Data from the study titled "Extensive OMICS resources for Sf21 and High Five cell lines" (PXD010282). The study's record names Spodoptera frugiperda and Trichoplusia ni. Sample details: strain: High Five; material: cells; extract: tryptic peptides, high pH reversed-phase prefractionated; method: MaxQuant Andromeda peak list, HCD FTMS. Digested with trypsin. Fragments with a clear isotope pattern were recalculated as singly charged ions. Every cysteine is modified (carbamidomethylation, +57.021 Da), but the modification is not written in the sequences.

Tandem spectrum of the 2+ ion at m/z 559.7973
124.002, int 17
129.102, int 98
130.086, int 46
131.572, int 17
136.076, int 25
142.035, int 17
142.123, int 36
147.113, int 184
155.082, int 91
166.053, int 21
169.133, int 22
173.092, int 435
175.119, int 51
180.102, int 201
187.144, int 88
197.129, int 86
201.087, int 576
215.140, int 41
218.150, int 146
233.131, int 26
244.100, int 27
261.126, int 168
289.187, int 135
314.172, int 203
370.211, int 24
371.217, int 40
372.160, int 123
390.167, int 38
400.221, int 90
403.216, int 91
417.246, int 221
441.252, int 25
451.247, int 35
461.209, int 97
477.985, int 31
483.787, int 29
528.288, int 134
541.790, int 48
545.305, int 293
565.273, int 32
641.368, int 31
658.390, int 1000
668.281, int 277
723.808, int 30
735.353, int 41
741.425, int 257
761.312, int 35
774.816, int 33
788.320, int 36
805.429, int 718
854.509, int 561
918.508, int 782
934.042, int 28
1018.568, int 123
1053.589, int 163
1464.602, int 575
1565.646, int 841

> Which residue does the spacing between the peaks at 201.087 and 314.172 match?
The residue matching the gap of 113.085 is leucine or isoleucine (L/I), residue mass 113.084.

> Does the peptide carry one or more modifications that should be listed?
Yes. On the peptide: oxidation on M4.

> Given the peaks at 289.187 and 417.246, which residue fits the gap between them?
The spacing of 128.059 matches glutamine (Q), whose residue mass is 128.059.

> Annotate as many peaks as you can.
y1 +K 147.113
y2 +A 218.150
y3 +A 289.187
y4 +Q 417.246
y5 +Q 545.305
y6 +L 658.390
y7 +M[+15.9949] 805.429
y7++ 403.216
y8 +L 918.508
b2 +AE 201.087
b3 +L 314.172
b4 +M[+15.9949] 461.209
y1-H2O 129.102
y1-NH3 130.086
y4-NH3 400.221
y6-NH3 641.368
y7-CH4SO 741.425
y7-CH4SO++ 371.217
y8-CH4SO 854.509
y8-NH3++ 451.247
a2 173.092
internal LM[+15.9949]-CO 233.131
internal LM[+15.9949] 261.126
internal LQQ 370.211
internal ELM[+15.9949]-H2O 372.160
internal ELM[+15.9949] 390.167

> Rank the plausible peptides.
AELM[+15.9949]LQQAAK - 0.99

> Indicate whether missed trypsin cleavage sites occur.
Zero missed sites.